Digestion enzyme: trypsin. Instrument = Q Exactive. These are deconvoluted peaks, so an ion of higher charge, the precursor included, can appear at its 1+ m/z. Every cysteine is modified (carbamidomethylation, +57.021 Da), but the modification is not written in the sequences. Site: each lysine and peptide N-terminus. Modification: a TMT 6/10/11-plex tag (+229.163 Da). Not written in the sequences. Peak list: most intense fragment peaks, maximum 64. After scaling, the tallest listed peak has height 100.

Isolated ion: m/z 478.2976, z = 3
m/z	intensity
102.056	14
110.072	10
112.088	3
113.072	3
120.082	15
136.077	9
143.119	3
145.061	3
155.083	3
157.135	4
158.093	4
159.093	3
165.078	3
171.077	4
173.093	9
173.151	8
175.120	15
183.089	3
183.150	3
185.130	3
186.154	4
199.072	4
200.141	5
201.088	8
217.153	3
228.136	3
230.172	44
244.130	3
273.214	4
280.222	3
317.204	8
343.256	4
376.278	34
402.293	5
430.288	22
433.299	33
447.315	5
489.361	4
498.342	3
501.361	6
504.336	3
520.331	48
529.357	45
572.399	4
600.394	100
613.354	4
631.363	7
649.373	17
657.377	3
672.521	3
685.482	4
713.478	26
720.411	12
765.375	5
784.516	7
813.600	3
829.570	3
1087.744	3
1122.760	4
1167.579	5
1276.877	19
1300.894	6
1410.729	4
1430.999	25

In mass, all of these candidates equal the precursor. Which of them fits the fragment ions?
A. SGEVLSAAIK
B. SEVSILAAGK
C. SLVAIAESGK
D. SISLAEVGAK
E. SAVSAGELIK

Choice C, SLVAIAESGK. Count the b and y ions that match: 3 for A, 5 for B, 12 for C, 5 for D and 3 for E.

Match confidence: 0.99
Peak assignments:
- 102.06: immonium E
- 145.06: internal-SG
- 157.14: internal-AI-CO
- 173.09: internal-AE-CO
- 185.13: internal-AI
- 201.09: internal-AE
- 217.15: y2 2+
- 230.17: cleaved tag
- 317.20: b1
- 376.28: y1
- 402.29: a2
- 430.29: b2
- 433.30: y2
- 501.36: a3
- 520.33: y3
- 529.36: b3
- 572.40: a4
- 600.39: b4
- 631.36: y4-H2O
- 649.37: y4
- 685.48: a5
- 713.48: b5
- 720.41: y5
- 784.52: b6